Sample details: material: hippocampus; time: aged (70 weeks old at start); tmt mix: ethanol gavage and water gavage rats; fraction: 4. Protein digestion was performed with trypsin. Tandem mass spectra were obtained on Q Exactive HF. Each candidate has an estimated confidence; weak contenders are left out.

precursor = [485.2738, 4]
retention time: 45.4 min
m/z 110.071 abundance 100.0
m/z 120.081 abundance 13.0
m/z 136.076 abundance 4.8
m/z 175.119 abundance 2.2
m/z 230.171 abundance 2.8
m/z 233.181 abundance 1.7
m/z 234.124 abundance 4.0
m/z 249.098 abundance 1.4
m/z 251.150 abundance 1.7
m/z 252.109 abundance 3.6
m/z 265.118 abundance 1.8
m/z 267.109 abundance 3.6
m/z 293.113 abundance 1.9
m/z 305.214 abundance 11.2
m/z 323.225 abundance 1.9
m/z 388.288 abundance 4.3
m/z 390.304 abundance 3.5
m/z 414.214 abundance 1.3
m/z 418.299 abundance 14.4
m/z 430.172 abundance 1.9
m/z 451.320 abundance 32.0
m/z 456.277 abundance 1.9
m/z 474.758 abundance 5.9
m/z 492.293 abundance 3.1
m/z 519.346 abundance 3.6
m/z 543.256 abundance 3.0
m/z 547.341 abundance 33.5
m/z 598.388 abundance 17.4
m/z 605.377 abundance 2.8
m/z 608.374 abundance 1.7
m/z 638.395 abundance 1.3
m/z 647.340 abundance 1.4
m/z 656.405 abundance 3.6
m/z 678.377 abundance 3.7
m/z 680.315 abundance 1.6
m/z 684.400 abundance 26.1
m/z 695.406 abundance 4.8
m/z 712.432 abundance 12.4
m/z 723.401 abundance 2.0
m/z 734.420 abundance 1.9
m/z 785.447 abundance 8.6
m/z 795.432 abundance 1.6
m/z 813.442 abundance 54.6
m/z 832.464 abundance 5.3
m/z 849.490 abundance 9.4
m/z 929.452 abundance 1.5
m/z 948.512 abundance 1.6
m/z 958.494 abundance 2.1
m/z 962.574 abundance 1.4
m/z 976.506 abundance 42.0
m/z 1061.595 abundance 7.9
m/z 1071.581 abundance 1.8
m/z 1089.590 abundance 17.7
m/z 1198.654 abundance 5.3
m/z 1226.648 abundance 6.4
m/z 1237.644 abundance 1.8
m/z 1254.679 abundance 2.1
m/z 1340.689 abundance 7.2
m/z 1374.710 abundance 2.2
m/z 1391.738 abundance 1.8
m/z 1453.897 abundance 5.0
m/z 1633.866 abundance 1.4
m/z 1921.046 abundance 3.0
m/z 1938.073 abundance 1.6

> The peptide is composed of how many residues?
It contains 10 residues.

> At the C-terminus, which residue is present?
Lysine [K].

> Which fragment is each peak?
y1 +K(+304.21) at 451.320; y2 +F at 598.388; y3 +N at 712.432; y4 +H at 849.490; y5 +I at 962.574; y7 +EY at 1254.679; y8 +H at 1391.738; b1 +(+304.21)-L at 418.299; b2 +E at 547.341; b3 +H at 684.400; b4 +E at 813.442; b5 +Y at 976.506; b6 +I at 1089.590; b7 +H at 1226.648; b8 +N at 1340.689; y3-NH3 at 695.406; y4-NH3 at 832.464; y7-NH3 at 1237.644; y8-NH3 at 1374.710; b4-H2O at 795.432; b5-H2O at 958.494; b6-H2O at 1071.581; a1 at 390.304; a2 at 519.346; a3 at 656.405; a4 at 785.447; a5 at 948.512; a6 at 1061.595; a7 at 1198.654; p at 1938.073; internal-EH-H2O at 249.098; internal-IH at 251.150; internal-HN at 252.109; internal-EY-CO at 265.118; internal-EH at 267.109; internal-EY at 293.113; internal-YIH at 414.214; internal-HEY at 430.172; internal-HEYI at 543.256; H immonium at 110.071; F immonium at 120.081; Y immonium at 136.076; tag ion at 305.214

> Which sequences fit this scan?
(+304.21)-LEHEYIHNFK(+304.21)
Estimated confidence: 0.99
Not ruled out: none

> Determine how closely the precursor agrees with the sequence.
That is an error of +0.2 ppm, since the calculated m/z is 485.2737.

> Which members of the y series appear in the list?
y1, y2, y3, y4, y5, y7 and y8.

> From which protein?
Microtubule-associated protein RP/EB family member 2 (Mapre2, Q3B8Q0), residues 109 to 118 (shared; other genes: 2).

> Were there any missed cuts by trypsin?
Missed sites: 0.